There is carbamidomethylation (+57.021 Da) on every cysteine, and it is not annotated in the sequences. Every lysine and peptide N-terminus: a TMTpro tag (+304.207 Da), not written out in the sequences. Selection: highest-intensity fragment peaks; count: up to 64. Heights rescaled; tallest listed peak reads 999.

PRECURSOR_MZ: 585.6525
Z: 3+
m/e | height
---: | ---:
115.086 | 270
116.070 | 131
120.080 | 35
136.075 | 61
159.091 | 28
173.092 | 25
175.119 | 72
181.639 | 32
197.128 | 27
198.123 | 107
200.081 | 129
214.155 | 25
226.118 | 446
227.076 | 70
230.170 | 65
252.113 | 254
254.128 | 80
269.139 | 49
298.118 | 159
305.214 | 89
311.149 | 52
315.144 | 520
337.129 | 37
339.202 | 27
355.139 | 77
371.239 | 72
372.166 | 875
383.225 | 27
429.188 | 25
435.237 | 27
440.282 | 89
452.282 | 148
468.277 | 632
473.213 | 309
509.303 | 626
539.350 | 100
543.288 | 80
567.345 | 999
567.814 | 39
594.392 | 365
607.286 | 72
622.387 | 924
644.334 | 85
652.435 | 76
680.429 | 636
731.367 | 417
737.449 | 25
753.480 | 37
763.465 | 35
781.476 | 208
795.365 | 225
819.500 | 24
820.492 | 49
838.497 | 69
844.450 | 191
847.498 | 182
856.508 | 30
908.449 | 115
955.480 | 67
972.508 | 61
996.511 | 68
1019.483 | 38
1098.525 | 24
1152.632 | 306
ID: FGIPQISTGDM(ox)LR [99%]
Mods: oxidation on M11
Backbone bonds with an ion: 8 of 12
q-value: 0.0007
Measured neutral mass: 1753.936 Da
Stretches of unproven order: P4-Q5, S7-T8, G9-D10, M11-L12
Labelled peaks:
| m/z | ion |
|---|---|
| 120.080 | immonium F |
| 175.119 | y1 |
| 305.214 | cleaved tag |
| 339.202 | IPQ internal |
| 371.239 | y3-64 |
| 435.237 | y3 |
| 452.282 | b1 |
| 509.303 | b2 |
| 543.288 | y5-64 |
| 594.392 | a3 |
| 607.286 | y5 |
| 622.387 | b3 |
| 644.334 | y6-64 |
| 731.367 | y7-64 |
| 795.365 | y7 |
| 819.500 | a5 |
| 844.450 | y8-64 |
| 847.498 | b5 |
| 908.449 | y8 |
| 972.508 | y9-64 |
| 1019.483 | y9-17 |

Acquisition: Cleavage enzyme: trypsin. The data come from Orbitrap Exploris 480. Fragment peaks have been charge-reduced to 1+ wherever their charge could be determined.